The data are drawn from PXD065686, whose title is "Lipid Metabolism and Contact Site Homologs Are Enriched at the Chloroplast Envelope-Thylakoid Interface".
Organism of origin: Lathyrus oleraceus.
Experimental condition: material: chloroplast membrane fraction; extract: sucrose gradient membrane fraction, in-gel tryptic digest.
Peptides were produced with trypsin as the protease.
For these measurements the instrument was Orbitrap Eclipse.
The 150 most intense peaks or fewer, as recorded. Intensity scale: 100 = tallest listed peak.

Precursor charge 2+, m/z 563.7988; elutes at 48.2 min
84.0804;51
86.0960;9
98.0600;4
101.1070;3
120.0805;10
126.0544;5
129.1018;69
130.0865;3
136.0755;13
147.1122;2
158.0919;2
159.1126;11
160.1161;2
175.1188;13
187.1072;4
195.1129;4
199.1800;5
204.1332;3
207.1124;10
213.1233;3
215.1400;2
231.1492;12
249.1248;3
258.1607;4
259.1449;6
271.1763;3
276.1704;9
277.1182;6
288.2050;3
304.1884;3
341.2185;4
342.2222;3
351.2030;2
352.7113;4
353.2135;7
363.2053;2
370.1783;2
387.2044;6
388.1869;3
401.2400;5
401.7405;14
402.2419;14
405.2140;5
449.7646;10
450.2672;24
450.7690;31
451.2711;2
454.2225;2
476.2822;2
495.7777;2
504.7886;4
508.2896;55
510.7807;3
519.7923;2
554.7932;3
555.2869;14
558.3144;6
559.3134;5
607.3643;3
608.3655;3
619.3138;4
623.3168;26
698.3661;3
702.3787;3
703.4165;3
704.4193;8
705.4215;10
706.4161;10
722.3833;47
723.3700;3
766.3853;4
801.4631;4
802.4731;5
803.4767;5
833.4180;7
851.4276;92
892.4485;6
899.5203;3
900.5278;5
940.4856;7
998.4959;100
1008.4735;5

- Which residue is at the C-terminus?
  Arginine, symbol R.

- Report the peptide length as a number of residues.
  Residues: 9.

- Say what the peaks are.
  175.1188	y1
288.2050	y2
508.2896	y4
623.3168	y5
722.3833	y6
851.4276	y7
998.4959	y8
276.1704	b2
405.2140	b3
619.3138	b5
158.0919	y1-17
271.1763	y2-17
833.4180	y7-18
258.1607	b2-18
259.1449	b2-17
387.2044	b3-18
388.1869	b3-17
101.1070	a1
554.7932	precursor-18^2+
555.2869	precursor-17^2+
249.1248	FE-28 internal
277.1182	FE internal
84.0804	imm K-17
86.0960	imm L/I
120.0805	imm F
136.0755	imm Y

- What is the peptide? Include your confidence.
  KFEVDGYLR, probability 99%

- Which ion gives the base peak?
  The peak at m/z 998.4959 is y8: the last 8 residues (FEVDGYLR), charge 1+.